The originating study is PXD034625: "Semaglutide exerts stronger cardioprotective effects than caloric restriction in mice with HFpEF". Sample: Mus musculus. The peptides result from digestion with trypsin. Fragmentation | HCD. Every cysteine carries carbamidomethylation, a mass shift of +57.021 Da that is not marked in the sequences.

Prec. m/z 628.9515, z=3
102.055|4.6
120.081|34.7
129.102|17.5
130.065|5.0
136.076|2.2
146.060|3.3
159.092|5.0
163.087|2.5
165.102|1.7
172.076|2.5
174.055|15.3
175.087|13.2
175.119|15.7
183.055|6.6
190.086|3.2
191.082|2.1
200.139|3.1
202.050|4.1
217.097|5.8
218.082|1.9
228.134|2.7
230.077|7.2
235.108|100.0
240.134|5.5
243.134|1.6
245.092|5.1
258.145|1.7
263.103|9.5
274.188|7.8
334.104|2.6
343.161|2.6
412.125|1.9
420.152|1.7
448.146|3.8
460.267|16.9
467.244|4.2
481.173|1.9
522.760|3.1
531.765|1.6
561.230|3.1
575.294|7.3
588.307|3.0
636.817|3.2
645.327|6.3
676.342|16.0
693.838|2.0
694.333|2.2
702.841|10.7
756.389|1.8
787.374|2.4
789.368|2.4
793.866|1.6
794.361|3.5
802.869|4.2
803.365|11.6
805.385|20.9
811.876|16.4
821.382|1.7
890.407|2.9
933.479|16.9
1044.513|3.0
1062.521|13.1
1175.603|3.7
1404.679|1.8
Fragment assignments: 102.06 [imm. E]; 120.08 [imm. F]; 159.09 [imm. W]; 175.12 [y(1)]; 200.14 [internal NL-28]; 228.13 [internal NL]; 230.08 [internal DN]; 235.11 [a(2)]; 240.13 [internal EK-18]; 243.13 [internal LE]; 245.09 [b(2)-18]; 258.15 [internal EK]; 263.10 [b(2)]; 274.19 [y(2)]; 334.10 [internal W[Dioxidation]D]; 343.16 [internal DNL]; 448.15 [internal W[Dioxidation]DN]; 460.27 [y(3)]; 467.24 [y(7)^2+]; 481.17 [b(3)]; 522.76 [y(8)-18^2+]; 531.77 [y(8)^2+]; 561.23 [internal W[Dioxidation]DNL]; 575.29 [y(4)]; 588.31 [y(9)^2+]; 636.82 [y(10)-17^2+]; 645.33 [y(10)^2+]; 676.34 [y(5)]; 693.84 [y(11)-18^2+]; 694.33 [y(11)-17^2+]; 702.84 [y(11)^2+]; 787.37 [y(6)-18]; 802.87 [y(12)-18^2+]; 803.37 [y(12)-17^2+]; 805.39 [y(6)]; 811.88 [y(12)^2+]; 933.48 [y(7)]; 1044.51 [y(8)-18]; 1062.52 [y(8)]; 1175.60 [y(9)]; 1404.68 [y(11)]
Candidates, best first:
#1 DFW[Dioxidation]DNLEKETDWVR (90%)
Formula: C84H117N21O29; Error: +0.0 ppm; Matched intensity: 79%; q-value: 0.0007; Protein match: Apolipoprotein A-I (Apoa1, Q00623); Organism: Mus musculus; Observed mass: 1883.833 Da